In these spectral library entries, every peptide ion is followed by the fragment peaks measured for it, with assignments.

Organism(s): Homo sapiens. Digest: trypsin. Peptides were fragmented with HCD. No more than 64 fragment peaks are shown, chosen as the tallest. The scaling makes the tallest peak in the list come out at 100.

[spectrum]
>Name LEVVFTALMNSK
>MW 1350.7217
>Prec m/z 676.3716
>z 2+
#MZ, Height, label
120.081, 25, imm(F)
131.748, 11, 
159.092, 12, 
173.130, 13, 
201.122, 13, 
215.140, 36, a2
226.112, 21, 
226.137, 26, 
243.134, 100, b2
339.167, 27, 
342.203, 29, b3
348.188, 13, y3
350.459, 14, 
663.344, 25, y6
732.877, 10, 
764.396, 27, y7
911.467, 42, y8
1010.542, 31, y9
1109.595, 26, y10
Probability correct: 0.99

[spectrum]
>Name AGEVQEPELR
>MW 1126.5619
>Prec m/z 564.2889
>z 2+
#MZ, Height, label
110.072, 2, 
117.102, 2, 
120.080, 1, 
129.066, 30, b2
129.103, 3, 
130.050, 3, 
130.087, 2, 
136.076, 2, 
147.114, 2, 
158.093, 1, y1-17
159.077, 3, internal GE-28
175.119, 12, y1
183.112, 8, 
187.071, 18, internal GE
201.124, 6, internal EV-28
211.108, 5, internal EV-18
213.087, 1, 
226.127, 1, 
227.104, 2, internal EP
228.135, 10, internal VQ
229.117, 5, internal EV
230.113, 6, a3
240.100, 2, b3-18
240.134, 2, 
241.082, 3, 
257.653, 3, 
258.108, 72, b3
271.177, 1, y2-17
286.141, 6, internal GEV
288.203, 21, y2
311.172, 5, 
312.156, 2, 
329.181, 12, a4
338.136, 1, 
339.168, 4, b4-18
357.177, 14, b4
369.140, 3, 
374.201, 2, 
377.198, 4, y6-18^2+
386.164, 2, 
417.245, 3, y3
435.736, 2, y7^2+
497.273, 6, y4-17
498.183, 1, 
514.198, 2, 
514.298, 85, y4
543.241, 1, 
614.283, 2, b6
625.327, 8, y5-18
643.203, 2, 
643.228, 1, 
643.340, 56, y5
736.366, 2, 
753.391, 9, y6-18
754.377, 23, y6-17
756.366, 3, 
771.399, 100, y6
835.429, 3, 
870.467, 31, y7
870.670, 2, 
981.484, 2, 
982.513, 3, 
999.515, 4, y8
1056.544, 3, 
Probability correct: 0.99

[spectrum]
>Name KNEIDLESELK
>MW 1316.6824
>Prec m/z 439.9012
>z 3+
#MZ, Height, label
120.080, 50, 
129.101, 77, y1-18
130.064, 24, 
130.085, 39, y1-17
136.075, 49, 
142.122, 16, 
147.112, 75, y1
159.091, 17, 
169.133, 11, 
173.092, 11, 
175.118, 26, 
178.194, 62, 
178.210, 11, 
183.111, 14, 
187.143, 32, 
197.128, 15, 
199.070, 13, 
199.180, 28, 
201.122, 27, 
215.138, 28, 
217.081, 36, 
226.118, 16, b2-17
229.119, 12, 
229.141, 12, 
234.144, 17, 
243.135, 12, b4^2+
244.093, 15, 
260.196, 58, y2
264.872, 32, 
269.897, 17, 
292.129, 12, 
293.132, 15, 
301.187, 15, 
304.163, 15, 
322.857, 14, 
323.030, 16, 
328.115, 14, internal ESE-18
339.825, 15, 
343.234, 12, 
345.872, 30, 
346.126, 18, internal ESE
354.175, 15, b3-18
371.229, 18, y3-18
372.187, 40, b3
394.218, 12, 
411.811, 100, 
421.226, 30, 
421.833, 78, 
422.213, 42, 
476.272, 96, y4
485.271, 24, b4
551.319, 28, 
582.292, 12, b5-18
583.274, 14, b5-17
587.305, 39, y5-18
600.300, 92, b5
605.315, 62, y5
607.321, 41, 
611.351, 25, 
666.347, 59, 
713.386, 17, b6
718.401, 15, y6
767.395, 58, 
833.428, 11, y7
Probability correct: 0.99

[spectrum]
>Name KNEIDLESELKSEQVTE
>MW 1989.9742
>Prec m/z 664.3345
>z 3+
#MZ, Height, label
110.071, 54, 
120.081, 61, 
129.103, 100, 
130.050, 20, y1-18
130.087, 32, 
133.044, 13, 
136.076, 44, 
147.112, 52, 
148.061, 70, y1
156.612, 9, 
173.129, 17, 
175.120, 19, 
187.144, 9, 
201.125, 14, 
213.961, 10, 
226.114, 20, 
231.098, 19, y2-18
241.202, 10, 
244.166, 26, 
249.108, 92, y2
251.150, 13, 
474.234, 9, 
541.250, 10, 
633.301, 27, 
642.302, 11, 
655.813, 12, 
674.347, 11, 
712.324, 12, 
712.862, 11, 
713.381, 12, b6
729.357, 35, 
749.382, 12, b13-18^2+
758.378, 14, b13^2+
822.409, 15, b14^2+
833.883, 21, 
842.414, 23, b7
910.413, 13, 
1042.544, 13, 
1058.503, 12, b9
1171.571, 19, b10
1189.594, 13, 
Probability correct: 0.99